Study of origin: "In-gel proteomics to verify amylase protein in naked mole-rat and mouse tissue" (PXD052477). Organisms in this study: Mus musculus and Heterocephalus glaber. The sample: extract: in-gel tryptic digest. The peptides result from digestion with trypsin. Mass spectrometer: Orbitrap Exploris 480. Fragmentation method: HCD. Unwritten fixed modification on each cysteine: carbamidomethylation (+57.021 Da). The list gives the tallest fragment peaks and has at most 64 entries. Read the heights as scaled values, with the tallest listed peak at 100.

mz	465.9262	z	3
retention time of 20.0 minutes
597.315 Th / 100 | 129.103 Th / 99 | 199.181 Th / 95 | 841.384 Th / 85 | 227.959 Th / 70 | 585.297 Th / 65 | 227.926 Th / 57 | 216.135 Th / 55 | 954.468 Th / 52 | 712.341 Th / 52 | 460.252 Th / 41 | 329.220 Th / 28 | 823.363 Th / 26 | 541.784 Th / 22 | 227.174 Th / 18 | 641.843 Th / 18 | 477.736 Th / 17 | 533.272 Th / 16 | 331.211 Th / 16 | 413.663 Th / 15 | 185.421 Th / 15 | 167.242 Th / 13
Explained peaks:
331.211 → y3
460.252 → y4
597.315 → y5
712.341 → y6
841.384 → y7
954.468 → y8
477.736 → y8^2
541.784 → y9^2
585.297 → y10^2
641.843 → y11^2
227.174 → b2
823.363 → y7-H2O
533.272 → y9-NH3^2
199.181 → a2
216.135 → int SK
329.220 → int ISK
Suggested sequence: IISKIEN[+0.9840]HEGVR
Estimated confidence: high, 99%
Modifications: deamidation on N7
Elemental formula: C60H102N18O20
Calculated monoisotopic mass: 1394.7518 Da
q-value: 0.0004
Precursor neutral mass: 1394.757 Da